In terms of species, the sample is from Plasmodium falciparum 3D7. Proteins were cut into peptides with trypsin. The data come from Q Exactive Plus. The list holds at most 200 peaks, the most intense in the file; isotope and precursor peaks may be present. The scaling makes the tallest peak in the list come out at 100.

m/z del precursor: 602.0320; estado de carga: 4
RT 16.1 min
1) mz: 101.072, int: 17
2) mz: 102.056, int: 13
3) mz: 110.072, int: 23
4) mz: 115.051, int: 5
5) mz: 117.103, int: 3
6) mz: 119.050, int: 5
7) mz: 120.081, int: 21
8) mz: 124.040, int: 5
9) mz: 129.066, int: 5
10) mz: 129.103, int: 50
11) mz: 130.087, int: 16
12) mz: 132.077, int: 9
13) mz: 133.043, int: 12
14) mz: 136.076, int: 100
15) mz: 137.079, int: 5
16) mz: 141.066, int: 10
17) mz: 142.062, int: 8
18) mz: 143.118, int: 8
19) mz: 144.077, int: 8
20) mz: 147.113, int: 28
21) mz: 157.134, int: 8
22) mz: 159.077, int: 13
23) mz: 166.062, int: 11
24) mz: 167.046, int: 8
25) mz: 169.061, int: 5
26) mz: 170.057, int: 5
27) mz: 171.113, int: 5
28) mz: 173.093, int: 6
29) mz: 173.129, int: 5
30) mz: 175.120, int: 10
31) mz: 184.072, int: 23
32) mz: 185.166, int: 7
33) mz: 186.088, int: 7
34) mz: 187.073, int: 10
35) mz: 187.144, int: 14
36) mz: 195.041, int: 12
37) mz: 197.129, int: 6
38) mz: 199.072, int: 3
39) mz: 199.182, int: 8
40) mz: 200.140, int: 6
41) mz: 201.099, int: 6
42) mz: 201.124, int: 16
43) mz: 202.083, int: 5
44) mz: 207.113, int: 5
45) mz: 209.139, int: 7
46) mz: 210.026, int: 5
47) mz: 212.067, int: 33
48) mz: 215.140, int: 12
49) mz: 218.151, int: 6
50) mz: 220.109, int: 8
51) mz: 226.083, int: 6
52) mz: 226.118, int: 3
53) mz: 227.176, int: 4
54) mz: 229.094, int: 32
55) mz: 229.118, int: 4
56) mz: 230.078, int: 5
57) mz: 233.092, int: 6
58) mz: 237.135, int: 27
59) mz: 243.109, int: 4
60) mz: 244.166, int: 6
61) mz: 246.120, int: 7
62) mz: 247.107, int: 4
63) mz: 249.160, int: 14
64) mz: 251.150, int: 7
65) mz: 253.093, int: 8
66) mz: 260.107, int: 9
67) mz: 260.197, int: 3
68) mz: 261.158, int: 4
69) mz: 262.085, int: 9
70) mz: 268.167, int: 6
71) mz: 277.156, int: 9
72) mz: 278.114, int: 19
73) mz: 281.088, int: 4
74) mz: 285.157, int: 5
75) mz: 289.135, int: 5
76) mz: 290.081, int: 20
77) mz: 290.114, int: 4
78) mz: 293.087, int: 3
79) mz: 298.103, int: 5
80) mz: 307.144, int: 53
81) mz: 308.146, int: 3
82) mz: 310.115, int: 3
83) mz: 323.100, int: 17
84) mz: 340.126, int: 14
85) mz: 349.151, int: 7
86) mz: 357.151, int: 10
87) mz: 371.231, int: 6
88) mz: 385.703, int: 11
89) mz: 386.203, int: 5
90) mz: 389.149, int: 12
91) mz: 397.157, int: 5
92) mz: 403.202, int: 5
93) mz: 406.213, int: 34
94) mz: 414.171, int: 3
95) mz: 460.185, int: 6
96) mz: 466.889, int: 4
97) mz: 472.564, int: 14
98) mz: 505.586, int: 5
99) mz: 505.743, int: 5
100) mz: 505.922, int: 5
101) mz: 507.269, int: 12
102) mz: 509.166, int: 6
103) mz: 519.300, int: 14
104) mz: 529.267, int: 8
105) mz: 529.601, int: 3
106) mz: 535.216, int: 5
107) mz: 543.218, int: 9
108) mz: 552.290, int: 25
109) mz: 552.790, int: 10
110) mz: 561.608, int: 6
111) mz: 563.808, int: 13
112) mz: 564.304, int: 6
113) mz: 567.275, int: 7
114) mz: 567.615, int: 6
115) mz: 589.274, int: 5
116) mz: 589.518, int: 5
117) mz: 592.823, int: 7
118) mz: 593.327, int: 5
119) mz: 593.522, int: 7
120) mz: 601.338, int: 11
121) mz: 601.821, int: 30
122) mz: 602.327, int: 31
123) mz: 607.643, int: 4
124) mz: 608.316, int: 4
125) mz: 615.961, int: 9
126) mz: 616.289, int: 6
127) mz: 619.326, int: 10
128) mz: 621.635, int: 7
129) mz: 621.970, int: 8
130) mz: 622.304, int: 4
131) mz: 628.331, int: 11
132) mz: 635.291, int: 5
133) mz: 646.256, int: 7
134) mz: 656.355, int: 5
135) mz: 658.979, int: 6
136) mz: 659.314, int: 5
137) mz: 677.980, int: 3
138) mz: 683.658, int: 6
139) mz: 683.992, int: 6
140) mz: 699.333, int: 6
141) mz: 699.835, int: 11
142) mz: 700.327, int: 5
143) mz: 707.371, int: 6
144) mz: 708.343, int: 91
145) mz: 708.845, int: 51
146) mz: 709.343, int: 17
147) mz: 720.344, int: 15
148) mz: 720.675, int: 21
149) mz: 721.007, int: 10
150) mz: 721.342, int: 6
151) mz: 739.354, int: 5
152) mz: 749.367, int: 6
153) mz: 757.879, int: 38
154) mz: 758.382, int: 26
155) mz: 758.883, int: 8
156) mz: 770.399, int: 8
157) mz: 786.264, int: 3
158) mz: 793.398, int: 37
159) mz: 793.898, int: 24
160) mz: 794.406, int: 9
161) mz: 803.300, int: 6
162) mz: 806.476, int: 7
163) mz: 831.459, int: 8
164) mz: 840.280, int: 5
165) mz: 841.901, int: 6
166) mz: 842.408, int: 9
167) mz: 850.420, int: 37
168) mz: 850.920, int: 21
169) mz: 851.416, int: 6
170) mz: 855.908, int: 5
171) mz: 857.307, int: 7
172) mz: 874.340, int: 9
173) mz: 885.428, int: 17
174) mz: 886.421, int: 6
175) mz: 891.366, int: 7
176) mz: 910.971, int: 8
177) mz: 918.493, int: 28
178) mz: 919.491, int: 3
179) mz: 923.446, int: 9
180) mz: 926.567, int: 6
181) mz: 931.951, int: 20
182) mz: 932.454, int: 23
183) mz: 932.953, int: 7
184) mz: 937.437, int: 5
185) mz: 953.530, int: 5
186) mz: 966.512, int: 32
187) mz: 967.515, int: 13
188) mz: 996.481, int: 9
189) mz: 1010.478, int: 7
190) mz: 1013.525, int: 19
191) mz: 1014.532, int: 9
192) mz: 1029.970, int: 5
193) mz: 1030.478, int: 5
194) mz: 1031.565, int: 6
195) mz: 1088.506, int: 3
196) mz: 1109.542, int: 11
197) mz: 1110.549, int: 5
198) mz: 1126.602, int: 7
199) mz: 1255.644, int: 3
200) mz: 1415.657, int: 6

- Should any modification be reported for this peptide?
  Yes. Mods: carbamidomethylation on C10 and carbamidomethylation on C19.

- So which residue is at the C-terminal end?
  Lysine, i.e. K.

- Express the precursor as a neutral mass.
  Neutral mass = 4 × (m/z − 1.00728) = 2404.099 Da.

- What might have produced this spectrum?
  NNQGEYNAVC(cam)EIKDNHIVC(cam)K (0.99)

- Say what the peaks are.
  101.072 is Q immonium, 102.056 is E immonium, 110.072 is H immonium, 129.103 is y(1)-H2O, 130.087 is y(1)-NH3, 133.043 is C(cam) immonium, 136.076 is Y immonium, 137.079 is Y immonium iso1, 143.118 is internal AV-CO, 147.113 is y(1), 159.077 is internal GE-CO, 169.061 is internal GE-H2O, 171.113 is internal AV, 186.088 is internal QG, 187.073 is internal GE, 201.099 is a(2), 202.083 is internal DN-CO, 212.067 is b(2)-NH3, 229.094 is b(2), 230.078 is internal DN, 243.109 is internal NQ, 251.150 is internal HI, 260.107 is internal VC(cam), 262.085 is internal C(cam)E-CO, 278.114 is internal YN, 285.157 is internal NAV, 289.135 is y(2)-H2O, 290.081 is internal C(cam)E, 290.114 is y(2)-NH3, 307.144 is y(2), 308.146 is y(2) iso1, 340.126 is b(3)-NH3, 349.151 is internal YNA, 357.151 is b(3), 371.231 is internal EIK, 385.703 is y(6)^2, 386.203 is y(6)^2 iso1, 389.149 is internal VC(cam)E, 406.213 is y(3), 414.171 is b(4), 460.185 is internal AVC(cam)E, 472.564 is y(11)^3, 505.586 is y(12)^3, 505.922 is y(12)^3 iso1, 507.269 is y(8)^2, 519.300 is y(4), 529.267 is y(13)^3, 529.601 is y(13)^3 iso1, 543.218 is b(5), 563.808 is y(9)^2, 567.275 is y(14)^3, 619.326 is y(10)-H2O^2, 621.635 is y(15)^3, 621.970 is y(15)^3 iso1, 622.304 is y(15)^3 iso2, 628.331 is y(10)^2, 656.355 is y(5), 683.658 is y(17)^3, 683.992 is y(17)^3 iso1, 699.333 is y(11)-H2O^2, 699.835 is y(11)-NH3^2, 700.327 is b(18)^3, 708.343 is y(11)^2, 708.845 is y(11)^2 iso1, 709.343 is y(11)^2 iso2, 749.367 is y(12)-NH3^2, 757.879 is y(12)^2, 758.382 is y(12)^2 iso1, 758.883 is y(12)^2 iso2, 770.399 is y(6), 793.398 is y(13)^2, 793.898 is y(13)^2 iso1, 794.406 is y(13)^2 iso2, 803.300 is b(7)-NH3, 841.901 is y(14)-NH3^2, 842.408 is y(14)-NH3^2 iso1, 850.420 is y(14)^2, 850.920 is y(14)^2 iso1, 851.416 is y(14)^2 iso2, 874.340 is b(8)-NH3, 885.428 is y(7), 891.366 is b(8), 923.446 is y(15)-NH3^2, 931.951 is y(15)^2, 932.454 is y(15)^2 iso1, 932.953 is y(15)^2 iso2, 996.481 is y(16)^2, 1013.525 is y(8), 1014.532 is y(8) iso1, 1126.602 is y(9), 1255.644 is y(10)

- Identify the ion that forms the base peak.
  You are looking at Y immonium at m/z 136.076, which corresponds to the immonium ion of tyrosine.

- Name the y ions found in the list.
  y1, y2, y3, y4, y5, y6, y7, y8, y9, y10, y11, y12, y13, y14, y15, y16 and y17.